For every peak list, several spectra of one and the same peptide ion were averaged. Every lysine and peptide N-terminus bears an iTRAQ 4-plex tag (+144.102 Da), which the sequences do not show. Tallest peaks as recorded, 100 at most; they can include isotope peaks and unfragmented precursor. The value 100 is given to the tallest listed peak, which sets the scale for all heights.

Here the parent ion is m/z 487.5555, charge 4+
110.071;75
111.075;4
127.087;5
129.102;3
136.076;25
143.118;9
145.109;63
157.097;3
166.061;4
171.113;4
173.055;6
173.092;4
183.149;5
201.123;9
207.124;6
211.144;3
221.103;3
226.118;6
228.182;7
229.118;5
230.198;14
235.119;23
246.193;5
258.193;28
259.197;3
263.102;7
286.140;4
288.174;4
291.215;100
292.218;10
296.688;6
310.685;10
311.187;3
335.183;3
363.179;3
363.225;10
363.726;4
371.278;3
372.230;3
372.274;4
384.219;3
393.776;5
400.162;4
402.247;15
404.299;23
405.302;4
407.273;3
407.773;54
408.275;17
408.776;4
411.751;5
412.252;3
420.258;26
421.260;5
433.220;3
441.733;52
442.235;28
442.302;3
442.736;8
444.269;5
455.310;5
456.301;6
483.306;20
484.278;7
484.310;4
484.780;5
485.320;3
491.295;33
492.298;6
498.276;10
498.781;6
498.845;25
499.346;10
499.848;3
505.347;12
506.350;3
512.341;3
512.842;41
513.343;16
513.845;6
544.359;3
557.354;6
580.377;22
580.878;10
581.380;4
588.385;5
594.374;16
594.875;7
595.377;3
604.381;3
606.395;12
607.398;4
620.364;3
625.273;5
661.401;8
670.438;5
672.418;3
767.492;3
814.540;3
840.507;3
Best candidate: IINGKPLYVGLAEK
ID confidence: high, 99%
Lower-ranked matches: none found
PTMs: only the fixed ones | Formula: C83[13C]9H155N20[15N]3O22 | Monoisotopic mass: 1946.1930 Da | Backbone bonds with an ion: 12 of 13 | Order taken from the database: G4-K5
Interpreted peaks: y1 291.215; y2 420.258; y3 491.295; y4 604.381; y5 661.401; b1 258.193; b2 371.278; b3 485.320; b5 814.540; b5++ 407.773; b6++ 456.301; b7++ 512.842; b8++ 594.374; b10++ 672.418; y2-H2O 402.247; a1 230.198; int(VG-CO) 129.102; int(GL-CO) 143.118; int(VG) 157.097; int(GL) 171.113; int(PL-CO) 183.149; int(PL) 211.144; int(NGK) 444.269; int(INGK) 557.354; Y immonium 136.076; tag ion 145.109; b1 isotope 259.197; y1 isotope 292.218; b5++ isotope 408.275; b5++ 2nd isotope 408.776; y2 isotope 421.260; y3 isotope 492.298; b7++ isotope 513.343; b7++ 2nd isotope 513.845; b8++ isotope 594.875; b8++ 2nd isotope 595.377

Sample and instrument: The sample material stems from Plasmodium falciparum. The fragmentation method was HCD.